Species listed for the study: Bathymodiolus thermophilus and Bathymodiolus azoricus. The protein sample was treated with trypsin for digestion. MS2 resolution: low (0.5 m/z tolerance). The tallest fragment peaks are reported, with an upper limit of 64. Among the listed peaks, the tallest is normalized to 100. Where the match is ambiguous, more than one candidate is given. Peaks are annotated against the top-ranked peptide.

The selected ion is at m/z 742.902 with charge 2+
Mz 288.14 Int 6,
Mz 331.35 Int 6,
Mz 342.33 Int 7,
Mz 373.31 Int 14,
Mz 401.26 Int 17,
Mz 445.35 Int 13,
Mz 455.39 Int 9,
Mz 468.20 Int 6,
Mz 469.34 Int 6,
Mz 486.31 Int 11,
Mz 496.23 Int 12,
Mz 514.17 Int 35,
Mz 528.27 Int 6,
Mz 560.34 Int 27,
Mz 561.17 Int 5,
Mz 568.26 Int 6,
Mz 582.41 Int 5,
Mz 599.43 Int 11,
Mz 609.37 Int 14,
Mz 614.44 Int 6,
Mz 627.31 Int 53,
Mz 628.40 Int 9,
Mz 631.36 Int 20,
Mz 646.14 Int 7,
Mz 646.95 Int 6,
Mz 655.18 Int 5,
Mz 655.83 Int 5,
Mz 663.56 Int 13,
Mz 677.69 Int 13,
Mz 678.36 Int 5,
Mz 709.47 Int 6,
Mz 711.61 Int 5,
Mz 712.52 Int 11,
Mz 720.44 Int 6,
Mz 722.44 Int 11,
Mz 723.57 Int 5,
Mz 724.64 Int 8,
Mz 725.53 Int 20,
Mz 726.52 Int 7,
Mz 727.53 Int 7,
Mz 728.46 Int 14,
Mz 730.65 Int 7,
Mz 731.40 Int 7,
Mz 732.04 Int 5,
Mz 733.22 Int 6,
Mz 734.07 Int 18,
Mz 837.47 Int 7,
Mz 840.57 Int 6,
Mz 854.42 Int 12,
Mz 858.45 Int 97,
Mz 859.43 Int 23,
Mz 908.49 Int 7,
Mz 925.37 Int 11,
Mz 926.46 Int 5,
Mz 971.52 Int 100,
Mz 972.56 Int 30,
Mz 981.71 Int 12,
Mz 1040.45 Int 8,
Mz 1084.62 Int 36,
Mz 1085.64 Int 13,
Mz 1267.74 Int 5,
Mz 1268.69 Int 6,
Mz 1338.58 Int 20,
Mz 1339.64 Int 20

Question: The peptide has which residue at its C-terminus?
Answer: Lysine (K)

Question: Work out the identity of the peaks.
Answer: y3 at 331.35 | y4 at 445.35 | y5 at 560.34 | y6 at 631.36 | y7++ at 373.31 | y8 at 858.45 | y9 at 971.52 | y10 at 1084.62 | b3 at 288.14 | b4 at 401.26 | b5 at 514.17 | b6 at 627.31 | b8 at 854.42 | b9 at 925.37 | b10 at 1040.45 | b12 at 1267.74 | b13 at 1338.58 | y8-H2O at 840.57 | b5-H2O at 496.23 | b6-H2O at 609.37 | b7-H2O at 722.44 | b8-NH3 at 837.47 | b9-NH3 at 908.49 | y9++ or a5 at 486.31 | y11++ or a6 at 599.43 | parent-H2O++ at 734.07 | y5 M+1 at 561.17 | b6 M+1 at 628.40 | b7-H2O M+1 at 723.57 | y8 M+1 at 859.43 | b9 M+1 at 926.46 | y9 M+1 at 972.56 | y10 M+1 at 1085.64 | b13 M+1 at 1339.64

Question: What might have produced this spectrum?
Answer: GDDIIIINADNLAK [firm, 99%]